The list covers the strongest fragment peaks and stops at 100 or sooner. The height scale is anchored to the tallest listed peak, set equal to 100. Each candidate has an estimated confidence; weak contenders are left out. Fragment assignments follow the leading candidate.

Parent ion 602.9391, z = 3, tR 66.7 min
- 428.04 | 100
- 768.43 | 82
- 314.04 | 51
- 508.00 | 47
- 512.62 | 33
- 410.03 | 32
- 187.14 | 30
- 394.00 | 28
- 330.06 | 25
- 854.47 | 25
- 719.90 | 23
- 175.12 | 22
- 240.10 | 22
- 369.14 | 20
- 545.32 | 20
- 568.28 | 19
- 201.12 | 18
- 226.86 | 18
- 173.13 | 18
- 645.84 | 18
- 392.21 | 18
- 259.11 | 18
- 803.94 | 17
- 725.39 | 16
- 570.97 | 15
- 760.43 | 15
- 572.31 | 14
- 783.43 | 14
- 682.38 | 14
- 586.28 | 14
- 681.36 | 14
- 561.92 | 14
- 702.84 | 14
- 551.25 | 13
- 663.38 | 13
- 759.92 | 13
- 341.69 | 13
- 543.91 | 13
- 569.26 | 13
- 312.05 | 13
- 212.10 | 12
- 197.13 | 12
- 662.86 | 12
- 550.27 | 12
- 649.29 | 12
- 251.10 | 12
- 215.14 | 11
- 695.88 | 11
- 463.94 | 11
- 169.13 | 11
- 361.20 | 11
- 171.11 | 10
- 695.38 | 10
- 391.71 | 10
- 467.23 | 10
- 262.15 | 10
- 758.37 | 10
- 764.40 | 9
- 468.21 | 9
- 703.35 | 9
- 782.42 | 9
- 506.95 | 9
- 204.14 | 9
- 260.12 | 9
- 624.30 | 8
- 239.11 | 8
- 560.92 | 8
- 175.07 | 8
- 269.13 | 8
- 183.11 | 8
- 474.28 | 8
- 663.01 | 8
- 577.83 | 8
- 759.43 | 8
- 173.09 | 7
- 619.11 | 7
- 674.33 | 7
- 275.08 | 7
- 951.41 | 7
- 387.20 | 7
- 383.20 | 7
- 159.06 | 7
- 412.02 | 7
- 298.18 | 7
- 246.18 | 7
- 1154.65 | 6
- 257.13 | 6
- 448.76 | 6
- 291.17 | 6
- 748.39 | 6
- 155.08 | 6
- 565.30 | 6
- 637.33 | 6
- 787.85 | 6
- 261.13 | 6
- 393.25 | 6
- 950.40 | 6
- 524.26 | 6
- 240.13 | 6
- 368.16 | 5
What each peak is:
175.12  y1 +R
361.20  y2 +W
474.28  y3 +L
545.32  y4 +A
682.38  y5 +H
341.69  y5^2
783.43  y6 +T
392.21  y6^2
448.76  y7^2 +L
524.26  y8^2 +C(triox)
674.33  y11^2 +GDK
702.84  y12^2 +G
275.08  b3 +GGC(cam)
758.37  y13-NH3^2
Suggested sequence: GGC(cam)QGGDKC(triox)LTHALWR
Confidence in the match: toss-up

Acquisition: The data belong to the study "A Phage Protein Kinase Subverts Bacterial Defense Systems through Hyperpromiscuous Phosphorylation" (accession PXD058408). organism=Escherichia coli. Sample details: material: cells. Digested with trypsin. How were the ions fragmented? By HCD.